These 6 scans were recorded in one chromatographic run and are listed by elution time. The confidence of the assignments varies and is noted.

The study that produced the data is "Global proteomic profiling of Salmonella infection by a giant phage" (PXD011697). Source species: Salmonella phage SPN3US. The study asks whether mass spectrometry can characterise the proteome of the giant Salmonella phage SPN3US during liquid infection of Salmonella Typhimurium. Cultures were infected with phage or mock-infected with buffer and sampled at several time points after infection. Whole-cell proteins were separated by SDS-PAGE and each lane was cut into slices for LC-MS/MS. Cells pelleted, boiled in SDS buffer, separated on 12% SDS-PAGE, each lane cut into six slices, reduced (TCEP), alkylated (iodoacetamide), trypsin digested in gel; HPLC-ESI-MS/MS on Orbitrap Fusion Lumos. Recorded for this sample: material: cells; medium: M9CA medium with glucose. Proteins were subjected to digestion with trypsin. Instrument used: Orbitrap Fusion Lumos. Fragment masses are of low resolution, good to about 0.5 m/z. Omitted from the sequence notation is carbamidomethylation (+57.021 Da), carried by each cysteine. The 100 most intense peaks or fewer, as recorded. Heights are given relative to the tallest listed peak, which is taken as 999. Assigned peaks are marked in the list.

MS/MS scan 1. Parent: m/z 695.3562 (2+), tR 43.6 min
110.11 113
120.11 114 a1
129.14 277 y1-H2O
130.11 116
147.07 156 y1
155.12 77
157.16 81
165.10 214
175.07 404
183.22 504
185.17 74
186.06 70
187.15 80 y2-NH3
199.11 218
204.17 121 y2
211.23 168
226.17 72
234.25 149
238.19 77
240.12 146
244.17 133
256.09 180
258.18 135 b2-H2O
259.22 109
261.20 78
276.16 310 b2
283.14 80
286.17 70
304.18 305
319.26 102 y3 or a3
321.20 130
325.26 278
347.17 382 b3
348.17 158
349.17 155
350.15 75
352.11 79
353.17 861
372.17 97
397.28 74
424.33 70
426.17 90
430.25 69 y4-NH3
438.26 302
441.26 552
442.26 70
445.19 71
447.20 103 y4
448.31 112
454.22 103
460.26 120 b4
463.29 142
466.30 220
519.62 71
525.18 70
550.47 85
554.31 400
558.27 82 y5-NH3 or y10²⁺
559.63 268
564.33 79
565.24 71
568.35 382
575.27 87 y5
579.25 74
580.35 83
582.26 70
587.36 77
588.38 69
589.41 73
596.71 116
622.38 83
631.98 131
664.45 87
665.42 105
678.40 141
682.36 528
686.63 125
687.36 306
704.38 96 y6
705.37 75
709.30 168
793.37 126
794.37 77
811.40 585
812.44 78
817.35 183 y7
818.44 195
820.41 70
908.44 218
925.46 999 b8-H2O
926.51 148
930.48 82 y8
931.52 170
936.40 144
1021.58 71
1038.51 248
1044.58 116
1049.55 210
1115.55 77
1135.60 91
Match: M[Oxidation]QALILEQQDGK [0.99]
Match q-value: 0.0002 | Neutral mass: 1388.698 Da | Stretches of unproven order: M1-Q2, Q9-D10

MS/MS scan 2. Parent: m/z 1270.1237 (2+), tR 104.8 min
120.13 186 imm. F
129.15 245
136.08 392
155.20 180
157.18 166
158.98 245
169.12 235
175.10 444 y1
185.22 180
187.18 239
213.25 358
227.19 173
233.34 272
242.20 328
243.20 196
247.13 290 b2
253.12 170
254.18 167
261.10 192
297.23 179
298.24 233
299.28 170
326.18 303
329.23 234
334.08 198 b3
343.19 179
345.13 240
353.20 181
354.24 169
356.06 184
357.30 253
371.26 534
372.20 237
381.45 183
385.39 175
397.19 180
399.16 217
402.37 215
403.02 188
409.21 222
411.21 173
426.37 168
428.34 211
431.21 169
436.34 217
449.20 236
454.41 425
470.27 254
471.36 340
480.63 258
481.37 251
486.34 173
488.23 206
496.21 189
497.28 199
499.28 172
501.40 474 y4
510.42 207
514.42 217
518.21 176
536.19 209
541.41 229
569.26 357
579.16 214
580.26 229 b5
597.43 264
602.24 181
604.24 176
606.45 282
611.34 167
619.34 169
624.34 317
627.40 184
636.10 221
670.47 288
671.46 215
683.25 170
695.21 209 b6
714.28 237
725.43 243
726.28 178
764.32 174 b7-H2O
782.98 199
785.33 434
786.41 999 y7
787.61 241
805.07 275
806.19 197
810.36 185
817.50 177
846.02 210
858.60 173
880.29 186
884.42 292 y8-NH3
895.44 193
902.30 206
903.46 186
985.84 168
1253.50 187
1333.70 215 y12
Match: VM[Oxidation]SM[Oxidation]VDSVLLVVDAFDGPMPQTR [0.45]
Neutral mass: 2538.233 Da

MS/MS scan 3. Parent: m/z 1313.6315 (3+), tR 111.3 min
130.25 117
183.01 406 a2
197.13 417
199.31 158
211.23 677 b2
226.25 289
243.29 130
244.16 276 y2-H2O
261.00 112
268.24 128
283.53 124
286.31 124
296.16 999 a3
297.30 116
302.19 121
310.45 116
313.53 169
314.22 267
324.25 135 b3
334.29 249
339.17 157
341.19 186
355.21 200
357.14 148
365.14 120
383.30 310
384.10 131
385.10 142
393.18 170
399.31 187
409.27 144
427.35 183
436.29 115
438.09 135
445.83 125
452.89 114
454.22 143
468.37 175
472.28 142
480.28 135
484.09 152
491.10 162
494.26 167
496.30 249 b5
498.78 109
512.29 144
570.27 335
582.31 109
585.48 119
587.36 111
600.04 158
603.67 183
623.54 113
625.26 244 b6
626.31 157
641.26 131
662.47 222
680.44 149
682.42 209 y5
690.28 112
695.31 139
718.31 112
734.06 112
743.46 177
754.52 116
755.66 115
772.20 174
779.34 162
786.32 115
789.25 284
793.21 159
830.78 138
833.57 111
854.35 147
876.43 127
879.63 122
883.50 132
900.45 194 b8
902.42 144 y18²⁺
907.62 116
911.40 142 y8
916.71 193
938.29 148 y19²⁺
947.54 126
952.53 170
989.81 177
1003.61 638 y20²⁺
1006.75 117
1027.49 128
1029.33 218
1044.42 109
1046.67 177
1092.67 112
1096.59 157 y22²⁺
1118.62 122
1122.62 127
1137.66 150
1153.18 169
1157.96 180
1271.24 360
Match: LPLGDEFQEQLESNFADMANIGGRPGGAITAGCFLSR [0.90]
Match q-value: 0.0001 | Neutral mass: 3937.873 Da | Stretches of unproven order: L1-P2, G4-D5, F7-Q8, E9-F15, A16-D17, N20-I29, T30-G32, C33-R37

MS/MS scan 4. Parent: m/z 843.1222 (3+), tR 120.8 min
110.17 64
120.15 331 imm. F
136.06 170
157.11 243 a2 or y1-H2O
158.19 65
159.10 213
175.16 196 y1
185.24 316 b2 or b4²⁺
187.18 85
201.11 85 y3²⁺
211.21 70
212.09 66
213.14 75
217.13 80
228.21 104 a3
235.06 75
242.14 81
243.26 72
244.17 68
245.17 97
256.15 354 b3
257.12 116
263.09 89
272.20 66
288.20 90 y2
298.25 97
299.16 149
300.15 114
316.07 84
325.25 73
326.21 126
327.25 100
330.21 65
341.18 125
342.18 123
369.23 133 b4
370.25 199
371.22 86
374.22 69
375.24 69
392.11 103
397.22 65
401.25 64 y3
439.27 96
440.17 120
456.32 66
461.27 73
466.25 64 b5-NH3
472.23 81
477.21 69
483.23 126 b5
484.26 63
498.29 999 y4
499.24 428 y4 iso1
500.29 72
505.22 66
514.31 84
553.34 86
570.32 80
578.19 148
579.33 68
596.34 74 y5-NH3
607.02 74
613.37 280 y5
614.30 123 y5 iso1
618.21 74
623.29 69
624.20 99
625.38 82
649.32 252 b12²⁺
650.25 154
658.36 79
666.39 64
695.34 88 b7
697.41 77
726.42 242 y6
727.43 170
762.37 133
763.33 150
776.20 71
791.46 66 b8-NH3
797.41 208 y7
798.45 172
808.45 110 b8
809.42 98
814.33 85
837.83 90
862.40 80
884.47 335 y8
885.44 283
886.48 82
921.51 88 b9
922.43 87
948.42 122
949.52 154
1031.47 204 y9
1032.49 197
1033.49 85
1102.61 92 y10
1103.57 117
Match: ALAINPDILLM[Oxidation]DEAFSALDPLIR [0.99]
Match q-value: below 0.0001 | Neutral mass: 2526.345 Da | Stretches of unproven order: A1-A3, P6-D7, L10-D12

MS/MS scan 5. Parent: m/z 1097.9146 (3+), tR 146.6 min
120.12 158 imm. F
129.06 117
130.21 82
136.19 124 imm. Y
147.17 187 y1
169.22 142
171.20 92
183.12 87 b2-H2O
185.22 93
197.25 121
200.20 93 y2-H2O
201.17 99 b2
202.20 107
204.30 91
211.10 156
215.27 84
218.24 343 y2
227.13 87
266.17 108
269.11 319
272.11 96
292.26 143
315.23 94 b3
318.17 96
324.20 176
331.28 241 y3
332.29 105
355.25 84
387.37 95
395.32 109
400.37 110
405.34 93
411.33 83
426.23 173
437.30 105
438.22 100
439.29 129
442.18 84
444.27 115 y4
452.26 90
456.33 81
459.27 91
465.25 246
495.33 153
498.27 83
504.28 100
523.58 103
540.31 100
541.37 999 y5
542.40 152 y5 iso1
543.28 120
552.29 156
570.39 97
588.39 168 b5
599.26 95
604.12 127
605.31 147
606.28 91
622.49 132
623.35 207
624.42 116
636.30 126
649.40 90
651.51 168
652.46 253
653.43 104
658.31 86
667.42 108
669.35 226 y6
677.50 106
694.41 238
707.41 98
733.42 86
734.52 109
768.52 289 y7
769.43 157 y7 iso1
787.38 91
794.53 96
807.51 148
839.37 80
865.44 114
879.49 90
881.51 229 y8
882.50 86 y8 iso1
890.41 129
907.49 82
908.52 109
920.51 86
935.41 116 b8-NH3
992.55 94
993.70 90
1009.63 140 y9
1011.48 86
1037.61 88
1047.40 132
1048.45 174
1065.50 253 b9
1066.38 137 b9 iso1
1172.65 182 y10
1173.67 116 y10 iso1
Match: LSNSWFCGLPGNPVSAALTFYQLVQPLLAK [0.99]
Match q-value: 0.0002 | Neutral mass: 3290.722 Da | Stretches of unproven order: L1-S2, S4-W5, F6-L9, P10-F20

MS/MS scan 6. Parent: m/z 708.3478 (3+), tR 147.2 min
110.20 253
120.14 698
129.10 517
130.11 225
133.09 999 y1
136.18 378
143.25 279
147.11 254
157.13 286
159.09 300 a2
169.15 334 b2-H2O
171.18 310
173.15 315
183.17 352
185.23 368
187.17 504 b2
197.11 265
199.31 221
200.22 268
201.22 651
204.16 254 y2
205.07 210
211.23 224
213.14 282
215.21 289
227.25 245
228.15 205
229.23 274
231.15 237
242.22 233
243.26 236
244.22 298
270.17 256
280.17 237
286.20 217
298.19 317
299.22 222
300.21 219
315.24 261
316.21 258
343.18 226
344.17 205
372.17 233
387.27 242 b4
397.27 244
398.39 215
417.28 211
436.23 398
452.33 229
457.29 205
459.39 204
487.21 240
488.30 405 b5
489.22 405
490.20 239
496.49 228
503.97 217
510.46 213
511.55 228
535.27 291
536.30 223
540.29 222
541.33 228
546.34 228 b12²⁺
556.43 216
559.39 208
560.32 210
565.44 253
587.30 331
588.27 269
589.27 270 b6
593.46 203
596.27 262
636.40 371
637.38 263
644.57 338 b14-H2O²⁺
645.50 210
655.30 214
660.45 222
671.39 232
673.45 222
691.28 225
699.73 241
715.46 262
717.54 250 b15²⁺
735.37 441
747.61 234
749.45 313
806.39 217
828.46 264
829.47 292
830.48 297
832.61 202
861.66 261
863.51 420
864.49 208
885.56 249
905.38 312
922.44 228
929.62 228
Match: VSISTTM[Oxidation]GAGVAVDQAGLSASAN [0.90]
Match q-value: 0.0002 | Neutral mass: 2122.022 Da | Stretches of unproven order: V1-S2, I3-S4, M7-A12, V13-Q15, A16-S21